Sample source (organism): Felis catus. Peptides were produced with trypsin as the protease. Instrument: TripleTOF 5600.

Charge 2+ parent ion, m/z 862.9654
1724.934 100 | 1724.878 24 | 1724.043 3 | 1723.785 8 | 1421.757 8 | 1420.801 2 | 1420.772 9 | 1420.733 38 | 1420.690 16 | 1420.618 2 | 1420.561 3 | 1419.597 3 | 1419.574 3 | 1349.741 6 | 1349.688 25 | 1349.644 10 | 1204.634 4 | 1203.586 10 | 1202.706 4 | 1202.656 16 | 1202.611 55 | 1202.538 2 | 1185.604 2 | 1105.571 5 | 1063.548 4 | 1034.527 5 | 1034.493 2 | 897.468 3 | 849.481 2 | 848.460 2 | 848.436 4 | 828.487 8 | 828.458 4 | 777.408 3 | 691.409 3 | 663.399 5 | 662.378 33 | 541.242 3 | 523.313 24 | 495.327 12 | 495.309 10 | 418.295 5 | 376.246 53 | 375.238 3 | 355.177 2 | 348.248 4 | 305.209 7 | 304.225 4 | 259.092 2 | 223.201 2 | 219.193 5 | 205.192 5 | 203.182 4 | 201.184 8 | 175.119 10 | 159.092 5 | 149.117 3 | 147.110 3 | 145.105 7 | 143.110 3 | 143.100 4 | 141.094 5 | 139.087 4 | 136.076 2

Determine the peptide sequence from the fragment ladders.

A neutral mass of 1723.916 Da follows from the precursor at m/z 862.9654 with charge 2+.

y series read C-terminus first; origin at water plus a proton (19.018):
y1 175.119: +156.101 = R
y3 375.238: +200.119 = possibly L/I + S, or T + V
y(n) 662.378: +287.140 = possibly M + R, or T + W
y(n) 777.408: +115.030 = D
y(n) 848.436: +71.028 = A
y(n) 1034.527: +186.091 = W
y(n) 1105.571: +71.044 = A
y(n) 1202.611: +97.040 = P
y(n) 1349.688: +147.077 = F
Whole peptide (MH+) minus the last y ion: 375.24 = A with the terminal +304.21

b series, read from the N-terminus, beginning at a proton (1.007):
b1 376.246: +375.239 = A with the terminal +304.21
b2 523.313: +147.067 = F
b4 691.409: +168.096 = possibly A + P
b(n) 1063.548: +372.139 = perhaps W + W

Together the steps give [iTRAQ8plex]-AFPAWAD[287.140 Da][200.119 Da]R, with each open stretch written as its mass.

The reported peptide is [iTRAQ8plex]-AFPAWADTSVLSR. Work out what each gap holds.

287.140 = TSV (calculated 287.148)
200.119 = LS (calculated 200.116)
Peptide mass: 1723.920 Da (calculated).

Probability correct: 0.99
Fragment annotation: 159.09 Imm-W, 175.12 y1, 305.21 whole tag, 348.25 a1, 355.18 internal PAW, 375.24 y3, 376.25 b1, 495.33 a2, 523.31 b2, 541.24 internal PAWAD, 662.38 y6, 691.41 b4, 777.41 y7, 848.44 y8, 1034.53 y9, 1063.55 b7, 1105.57 y10, 1185.60 y11-NH3, 1202.61 y11, 1349.69 y12, 1724.93 precursor